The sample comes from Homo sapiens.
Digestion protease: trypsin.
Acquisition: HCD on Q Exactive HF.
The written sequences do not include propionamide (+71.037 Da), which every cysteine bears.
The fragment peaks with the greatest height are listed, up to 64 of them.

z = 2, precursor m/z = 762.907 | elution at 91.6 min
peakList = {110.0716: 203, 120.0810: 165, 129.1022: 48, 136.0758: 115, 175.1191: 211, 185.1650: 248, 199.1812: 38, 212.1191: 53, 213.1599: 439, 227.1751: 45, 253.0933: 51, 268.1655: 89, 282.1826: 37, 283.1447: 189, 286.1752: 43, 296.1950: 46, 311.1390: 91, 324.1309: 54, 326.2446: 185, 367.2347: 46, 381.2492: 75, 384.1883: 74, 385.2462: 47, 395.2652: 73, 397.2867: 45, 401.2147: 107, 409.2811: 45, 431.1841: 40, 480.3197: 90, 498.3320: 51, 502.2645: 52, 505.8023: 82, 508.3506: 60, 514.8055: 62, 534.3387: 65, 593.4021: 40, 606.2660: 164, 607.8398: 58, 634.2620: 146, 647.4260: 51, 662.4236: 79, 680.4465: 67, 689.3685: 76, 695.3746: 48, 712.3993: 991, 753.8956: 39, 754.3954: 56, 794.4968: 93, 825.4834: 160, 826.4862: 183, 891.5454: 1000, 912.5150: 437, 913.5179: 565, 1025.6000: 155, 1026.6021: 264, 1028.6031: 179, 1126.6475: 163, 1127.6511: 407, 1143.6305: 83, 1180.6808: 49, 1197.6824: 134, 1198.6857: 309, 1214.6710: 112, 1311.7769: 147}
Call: FYADHPFIFLVR (very high, 99%)
PTMs: none
Chemical formula: C77H105N17O16
Cleavages seen: 9 of 11
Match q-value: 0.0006
Source protein: Serpin H1 (SERPINH1, P50454)
Protein positions: 382-393
Organism: Homo sapiens
Termini: one end was not made by the enzyme
Interpreted peaks: y7 891.5454; y1 175.1191; Imm-H 110.0716; a2 283.1447; y8 1028.6031; Imm-F 120.0810; a5 606.2660; b5 634.2620; Imm-Y 136.0758; y10 1214.6710; y6 794.4968; b2 311.1390; y9 1143.6305; y11^2 689.3685; y4 534.3387; y8^2 514.8055; y10^2 607.8398; p-NH3^2 754.3954; int ADH 324.1309; y5 647.4260; p-H2O^2 753.8956